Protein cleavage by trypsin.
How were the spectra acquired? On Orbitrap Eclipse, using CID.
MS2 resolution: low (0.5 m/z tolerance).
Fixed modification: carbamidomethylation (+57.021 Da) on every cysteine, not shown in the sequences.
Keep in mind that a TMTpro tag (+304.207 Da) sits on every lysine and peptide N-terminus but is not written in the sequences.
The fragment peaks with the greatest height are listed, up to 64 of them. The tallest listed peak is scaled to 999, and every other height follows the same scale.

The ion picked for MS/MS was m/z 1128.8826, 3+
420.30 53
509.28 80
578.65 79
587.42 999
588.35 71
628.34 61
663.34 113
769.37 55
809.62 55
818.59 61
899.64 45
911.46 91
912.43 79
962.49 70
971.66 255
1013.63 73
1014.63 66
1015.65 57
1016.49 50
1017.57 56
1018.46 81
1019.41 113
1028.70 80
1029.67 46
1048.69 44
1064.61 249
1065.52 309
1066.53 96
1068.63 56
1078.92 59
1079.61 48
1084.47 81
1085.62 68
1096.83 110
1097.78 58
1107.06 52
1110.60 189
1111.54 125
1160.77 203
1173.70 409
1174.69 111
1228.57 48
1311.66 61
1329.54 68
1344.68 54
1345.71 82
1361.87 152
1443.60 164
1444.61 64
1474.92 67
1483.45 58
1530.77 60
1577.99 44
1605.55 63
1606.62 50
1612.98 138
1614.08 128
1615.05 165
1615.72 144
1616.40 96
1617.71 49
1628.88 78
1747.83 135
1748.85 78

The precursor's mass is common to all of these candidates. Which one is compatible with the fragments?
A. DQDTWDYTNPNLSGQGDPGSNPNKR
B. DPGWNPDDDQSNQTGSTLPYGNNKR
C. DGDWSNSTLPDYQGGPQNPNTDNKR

A fits best.

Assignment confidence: 99%
Peaks accounted for:
420.30  b1
587.42  y8²⁺
663.34  b3
809.62  y13²⁺
818.59  y4
962.49  y16-H2O²⁺
971.66  y16²⁺
1019.41  y6 or y17-H2O²⁺
1028.70  y17²⁺
1065.52  b6
1066.53  b6 13C
1078.92  y18²⁺
1160.77  y19²⁺
1173.70  y8
1174.69  y8 13C
1228.57  b7
1329.54  b8
1345.71  y10
1361.87  y22²⁺
1443.60  b9
1444.61  b9 13C
1483.45  y24²⁺
1530.77  y12
1617.71  y13